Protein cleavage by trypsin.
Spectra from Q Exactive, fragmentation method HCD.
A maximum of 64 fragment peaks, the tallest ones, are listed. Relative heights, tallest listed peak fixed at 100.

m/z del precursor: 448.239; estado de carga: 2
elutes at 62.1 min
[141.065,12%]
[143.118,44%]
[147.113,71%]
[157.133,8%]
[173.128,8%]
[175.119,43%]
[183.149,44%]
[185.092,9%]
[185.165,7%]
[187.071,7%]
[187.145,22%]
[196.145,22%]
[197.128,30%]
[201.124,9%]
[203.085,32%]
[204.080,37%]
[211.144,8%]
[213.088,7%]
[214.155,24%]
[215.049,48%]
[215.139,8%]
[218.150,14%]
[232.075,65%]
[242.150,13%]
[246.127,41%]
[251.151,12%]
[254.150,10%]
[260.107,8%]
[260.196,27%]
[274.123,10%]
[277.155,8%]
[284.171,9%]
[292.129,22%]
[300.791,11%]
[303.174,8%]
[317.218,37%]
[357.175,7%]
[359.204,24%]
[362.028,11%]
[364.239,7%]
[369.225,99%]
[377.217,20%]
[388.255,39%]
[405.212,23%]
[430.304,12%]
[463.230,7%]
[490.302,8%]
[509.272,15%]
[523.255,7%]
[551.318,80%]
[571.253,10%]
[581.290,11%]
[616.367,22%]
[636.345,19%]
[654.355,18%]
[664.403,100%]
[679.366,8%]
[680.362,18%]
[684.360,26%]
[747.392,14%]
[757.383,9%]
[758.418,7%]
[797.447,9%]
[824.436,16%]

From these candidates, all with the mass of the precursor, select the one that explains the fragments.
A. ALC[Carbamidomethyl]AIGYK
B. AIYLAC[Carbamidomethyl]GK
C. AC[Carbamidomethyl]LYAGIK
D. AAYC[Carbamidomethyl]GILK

(C)

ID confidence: 99%
Ion assignments: 664.403 (y(6)) | 551.318 (y(5)) | 147.113 (y(1)) | 232.075 (b(2)) | 388.255 (y(4)) | 317.218 (y(3)) | 204.080 (a(2)) | 260.196 (y(2)) | 405.212 (internal LYAG) | 292.129 (internal YAG) | 824.436 (y(7)) | 242.150 (internal AGI)